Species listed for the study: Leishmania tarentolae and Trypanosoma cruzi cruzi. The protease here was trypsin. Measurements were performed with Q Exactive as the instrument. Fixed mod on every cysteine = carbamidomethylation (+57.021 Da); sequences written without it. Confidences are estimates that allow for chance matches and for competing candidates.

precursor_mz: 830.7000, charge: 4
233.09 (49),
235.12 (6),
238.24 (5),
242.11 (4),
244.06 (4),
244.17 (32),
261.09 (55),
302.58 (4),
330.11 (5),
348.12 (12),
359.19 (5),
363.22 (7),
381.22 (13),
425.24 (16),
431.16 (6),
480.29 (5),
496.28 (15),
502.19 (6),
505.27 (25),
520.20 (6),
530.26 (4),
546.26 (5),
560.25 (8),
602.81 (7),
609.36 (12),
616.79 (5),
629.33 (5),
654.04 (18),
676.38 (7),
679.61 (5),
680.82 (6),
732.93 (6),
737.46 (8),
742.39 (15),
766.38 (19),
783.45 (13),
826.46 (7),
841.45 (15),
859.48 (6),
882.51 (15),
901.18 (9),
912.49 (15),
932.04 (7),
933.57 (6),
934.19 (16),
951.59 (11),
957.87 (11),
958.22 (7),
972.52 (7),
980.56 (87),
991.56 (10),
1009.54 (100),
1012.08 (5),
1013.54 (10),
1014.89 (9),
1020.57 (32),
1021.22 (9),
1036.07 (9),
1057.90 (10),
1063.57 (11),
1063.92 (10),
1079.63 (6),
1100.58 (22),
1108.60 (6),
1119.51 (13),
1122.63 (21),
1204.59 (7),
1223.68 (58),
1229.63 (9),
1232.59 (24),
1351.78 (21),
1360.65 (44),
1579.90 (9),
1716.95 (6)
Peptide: MESTAVSREQLQPVLDALKTLPEGFVVHPK, confident
Chemical formula: C148H243N39O45S
Calculated monoisotopic mass: 3318.7646 Da
Matched intensity: 78%
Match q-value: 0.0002
Neutral mass: 3318.771 Da
Peak identities: 244.17 (y2+), 381.22 (y3+), 480.29 (y4+), 783.45 (y7+), 912.49 (y8+), 1009.54 (y9+), 505.27 (y9++), 1122.63 (y10+), 1223.68 (y11+), 1351.78 (y12+), 676.38 (y12++), 732.93 (y13++), 882.51 (y16++), 932.04 (y17++), 980.56 (y18++), 654.04 (y18+++), 901.18 (y24+++), 934.19 (y25+++), 957.87 (y26+++), 991.56 (y27+++), 1020.57 (y28+++), 1063.57 (y29+++), 261.09 (b2+), 348.12 (b3+), 520.20 (b5+), 1119.51 (b10+), 560.25 (b10++), 1232.59 (b11+), 616.79 (b11++), 1360.65 (b12+), 680.82 (b12++), 363.22 (y3-H2O+), 496.28 (y9-H2O++), 1036.07 (y19-NH3++), 330.11 (b3-H2O+), 431.16 (b4-H2O+), 502.19 (b5-H2O+), 233.09 (a2+), 1204.59 (a11+), 235.12 (internal-HP), 359.19 (internal-STAV), 425.24 (internal-PVLD), 530.26 (internal-PEGFV), 609.36 (internal-PVLDAL), 629.33 (internal-PEGFVV)